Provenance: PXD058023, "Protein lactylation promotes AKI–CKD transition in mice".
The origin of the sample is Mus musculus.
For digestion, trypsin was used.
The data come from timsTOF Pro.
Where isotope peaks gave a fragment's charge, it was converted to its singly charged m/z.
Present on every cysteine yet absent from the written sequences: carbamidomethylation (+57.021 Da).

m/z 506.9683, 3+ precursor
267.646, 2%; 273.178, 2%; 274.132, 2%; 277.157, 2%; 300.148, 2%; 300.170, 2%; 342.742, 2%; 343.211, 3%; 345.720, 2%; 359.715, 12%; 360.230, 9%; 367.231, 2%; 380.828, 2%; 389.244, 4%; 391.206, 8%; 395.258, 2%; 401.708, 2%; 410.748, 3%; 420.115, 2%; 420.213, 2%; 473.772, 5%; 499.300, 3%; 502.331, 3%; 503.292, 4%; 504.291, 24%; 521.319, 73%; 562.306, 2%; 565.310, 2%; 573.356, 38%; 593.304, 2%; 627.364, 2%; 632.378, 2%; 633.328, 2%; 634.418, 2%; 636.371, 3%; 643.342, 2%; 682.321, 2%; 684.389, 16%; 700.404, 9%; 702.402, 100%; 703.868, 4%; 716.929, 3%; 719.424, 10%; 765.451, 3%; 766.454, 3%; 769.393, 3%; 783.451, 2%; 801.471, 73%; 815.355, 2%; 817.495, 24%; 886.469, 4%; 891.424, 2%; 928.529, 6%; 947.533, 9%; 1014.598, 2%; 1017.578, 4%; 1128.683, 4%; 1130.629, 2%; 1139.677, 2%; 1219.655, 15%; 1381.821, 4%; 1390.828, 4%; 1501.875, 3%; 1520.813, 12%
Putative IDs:
1. HPGVLK[+86.0368]VEAILEK [0.90]
Mods: hydroxyisobutyrylation on K6 | Molecular formula: C70H119N17O20 | Intensity explained: 61% | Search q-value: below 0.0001 | Neutral mass: 1517.883 Da
Explained peaks:
* 702.402 = y6
* 801.471 = y7
* 573.356 = y5
* 817.495 = b7
* 504.291 = b5
* 684.389 = y6-H2O
* 359.715 = b6^2
* 700.404 = b6-H2O
* 391.206 = b4
* 928.529 = b8-H2O
* 473.772 = b8^2
* 1381.821 = y12
* 389.244 = y3
* 1017.578 = b9
* 1128.683 = y9
* 502.331 = y4
* 499.300 = y8-H2O^2
* 783.451 = y7-H2O
* 274.132 = b3-H2O
* 367.231 = PGVL internal